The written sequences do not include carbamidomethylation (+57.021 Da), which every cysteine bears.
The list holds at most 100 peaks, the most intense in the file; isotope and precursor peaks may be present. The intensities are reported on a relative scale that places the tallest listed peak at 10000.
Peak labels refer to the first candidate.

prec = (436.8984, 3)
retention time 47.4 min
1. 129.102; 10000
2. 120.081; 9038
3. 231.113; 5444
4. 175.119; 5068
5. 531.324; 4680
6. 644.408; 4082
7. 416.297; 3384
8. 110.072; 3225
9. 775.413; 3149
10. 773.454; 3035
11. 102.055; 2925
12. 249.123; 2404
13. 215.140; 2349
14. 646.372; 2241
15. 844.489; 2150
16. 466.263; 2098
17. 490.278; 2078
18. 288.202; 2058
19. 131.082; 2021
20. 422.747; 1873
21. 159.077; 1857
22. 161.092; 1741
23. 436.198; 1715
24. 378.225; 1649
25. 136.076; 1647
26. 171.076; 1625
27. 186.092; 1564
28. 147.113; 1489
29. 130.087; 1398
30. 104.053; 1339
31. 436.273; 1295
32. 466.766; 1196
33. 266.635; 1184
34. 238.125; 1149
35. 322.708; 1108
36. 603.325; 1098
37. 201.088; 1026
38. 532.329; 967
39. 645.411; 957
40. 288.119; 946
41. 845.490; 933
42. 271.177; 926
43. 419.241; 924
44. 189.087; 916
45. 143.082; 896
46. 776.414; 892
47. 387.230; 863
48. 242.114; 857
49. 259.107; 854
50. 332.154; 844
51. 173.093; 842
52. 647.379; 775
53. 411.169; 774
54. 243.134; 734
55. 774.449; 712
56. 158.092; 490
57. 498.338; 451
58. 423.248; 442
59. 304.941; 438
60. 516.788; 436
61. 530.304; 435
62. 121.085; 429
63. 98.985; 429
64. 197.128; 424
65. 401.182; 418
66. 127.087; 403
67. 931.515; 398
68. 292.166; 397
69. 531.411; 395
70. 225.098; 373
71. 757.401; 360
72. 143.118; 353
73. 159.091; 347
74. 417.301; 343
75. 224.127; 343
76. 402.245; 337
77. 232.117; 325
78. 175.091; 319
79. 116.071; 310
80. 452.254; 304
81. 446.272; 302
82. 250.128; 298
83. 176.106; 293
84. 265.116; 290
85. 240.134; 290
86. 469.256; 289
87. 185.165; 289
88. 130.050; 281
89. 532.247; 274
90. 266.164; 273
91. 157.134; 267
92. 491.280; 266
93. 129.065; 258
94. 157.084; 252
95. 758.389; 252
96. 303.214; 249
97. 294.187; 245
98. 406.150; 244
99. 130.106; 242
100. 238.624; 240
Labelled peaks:
mz,ion
175.12,y1
288.20,y2
416.30,y3
531.32,y4
266.16,y4(2+)
644.41,y5
322.71,y5(2+)
773.45,y6
387.23,y6(2+)
844.49,y7
422.75,y7(2+)
931.52,y8
466.26,y8(2+)
516.79,y9(2+)
158.09,y1-17
271.18,y2-17
378.23,y6-18(2+)
259.11,b2-18
102.06,a1
249.12,a2
131.08,int SA-28
159.08,int SA
161.09,int TS-28
171.08,int TS-18
173.09,int AE-28
189.09,int TS
201.09,int AE
215.14,int EI-28
243.13,int EI
288.12,int SAE
120.08,Imm-F
121.09,Imm-F M+1
250.13,a2 M+1
417.30,y3 M+1
423.25,y7(2+) M+1
466.77,y8(2+) M+1
532.33,y4 M+1
645.41,y5 M+1
845.49,y7 M+1
Candidate: EFTSAEIDKLR [confident]
Mods: none
Formula: C57H93N15O20
Precursor error: +0.9 ppm
Share of listed intensity explained: 54%
Cleavages seen: 9 of 10
Order not fixed by the main ion series: E1-F2

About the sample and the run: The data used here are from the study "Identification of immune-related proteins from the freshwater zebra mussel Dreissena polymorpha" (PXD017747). Taxon: Dreissena polymorpha. Digest: trypsin. The data come from Q Exactive HF.